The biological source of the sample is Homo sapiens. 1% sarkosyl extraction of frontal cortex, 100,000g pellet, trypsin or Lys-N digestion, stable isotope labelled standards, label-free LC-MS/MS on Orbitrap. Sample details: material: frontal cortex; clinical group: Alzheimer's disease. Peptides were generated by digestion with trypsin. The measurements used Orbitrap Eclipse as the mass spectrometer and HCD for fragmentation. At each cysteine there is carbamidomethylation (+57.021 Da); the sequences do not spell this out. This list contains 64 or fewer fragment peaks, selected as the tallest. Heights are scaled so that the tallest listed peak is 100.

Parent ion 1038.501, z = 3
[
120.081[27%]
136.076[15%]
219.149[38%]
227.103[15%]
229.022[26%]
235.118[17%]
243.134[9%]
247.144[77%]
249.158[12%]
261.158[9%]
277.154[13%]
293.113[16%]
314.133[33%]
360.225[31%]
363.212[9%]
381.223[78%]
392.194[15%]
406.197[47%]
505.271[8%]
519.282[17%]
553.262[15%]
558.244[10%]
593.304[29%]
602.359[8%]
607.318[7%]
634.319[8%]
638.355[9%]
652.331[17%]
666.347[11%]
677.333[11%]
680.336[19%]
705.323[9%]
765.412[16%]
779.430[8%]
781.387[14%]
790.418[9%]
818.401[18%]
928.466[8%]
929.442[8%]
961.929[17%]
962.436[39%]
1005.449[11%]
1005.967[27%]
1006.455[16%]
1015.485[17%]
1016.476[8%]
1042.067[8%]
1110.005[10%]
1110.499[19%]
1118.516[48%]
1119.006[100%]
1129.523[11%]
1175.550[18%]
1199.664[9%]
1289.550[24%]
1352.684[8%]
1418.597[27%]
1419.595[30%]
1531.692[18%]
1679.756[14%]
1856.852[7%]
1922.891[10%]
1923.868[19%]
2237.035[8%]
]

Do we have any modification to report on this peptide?
No, there is none to report.

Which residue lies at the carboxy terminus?
Lysine, symbol K.

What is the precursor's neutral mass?
M = (m/z − 1.00728) × 3 = 3112.481 Da.

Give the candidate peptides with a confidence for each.
1) VFLYELLPESPFFLECNSFTSPDPHK (99%)

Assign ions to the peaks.
120.08 imm. F | 136.08 imm. Y | 219.15 a2 | 227.10 internal-PE | 235.12 internal-PH | 243.13 internal-EL | 247.14 b2 | 249.16 internal-LY-CO | 261.16 internal-FL | 277.15 internal-LY | 293.11 internal-YE | 314.13 internal-PES | 360.23 b3 | 363.21 y3-H2O | 381.22 y3 | 392.19 internal-PFF | 406.20 internal-LYE | 505.27 b4-H2O | 519.28 internal-LYEL | 553.26 internal-FLYE | 593.30 y5 | 634.32 b5-H2O | 652.33 b5 | 680.34 y6 | 705.32 internal-PESPFF | 765.41 b6 | 781.39 y7 | 928.47 y8 | 961.93 y16^2 | 962.44 y16^2 M+1 | 1005.45 y17^2 | 1015.49 y9 | 1110.01 y19-NH3^2 | 1110.50 y19-NH3^2 M+1 | 1118.52 y19^2 | 1129.52 y10 | 1289.55 y11 | 1418.60 y12 | 1419.60 y12 M+1 | 1531.69 y13 | 1922.89 y16